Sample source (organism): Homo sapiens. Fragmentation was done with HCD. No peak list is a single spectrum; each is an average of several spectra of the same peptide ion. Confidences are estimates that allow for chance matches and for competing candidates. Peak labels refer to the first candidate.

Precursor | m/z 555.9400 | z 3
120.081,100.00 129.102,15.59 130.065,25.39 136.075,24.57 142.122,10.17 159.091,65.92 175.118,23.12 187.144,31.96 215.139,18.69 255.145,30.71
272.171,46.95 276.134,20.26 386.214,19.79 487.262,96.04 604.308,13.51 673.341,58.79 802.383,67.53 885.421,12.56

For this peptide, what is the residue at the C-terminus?
R, that is, arginine.

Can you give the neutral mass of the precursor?
1664.798 Da. Working: subtract the proton mass 1.00728 from the m/z, then multiply by 3.

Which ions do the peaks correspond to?
y1+ +R (175.118) | y2+ +P (272.171) | y3+ +N (386.214) | y4+ +T (487.262) | y5+ +W (673.341) | y6+ +E (802.383) | b2+ +LT (215.139) | b5+ +FQN (604.308) | y2-NH3+ (255.145) | y7-CH4SO+ (885.421) | a2+ (187.144) | internal-FQ (276.134) | F immonium (120.081) | W immonium (159.091)

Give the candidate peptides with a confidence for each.
LTFQNLM[Oxidation]EWTNPR (almost certain, 99%)

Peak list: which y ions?
y1, y2, y3, y4, y5 and y6.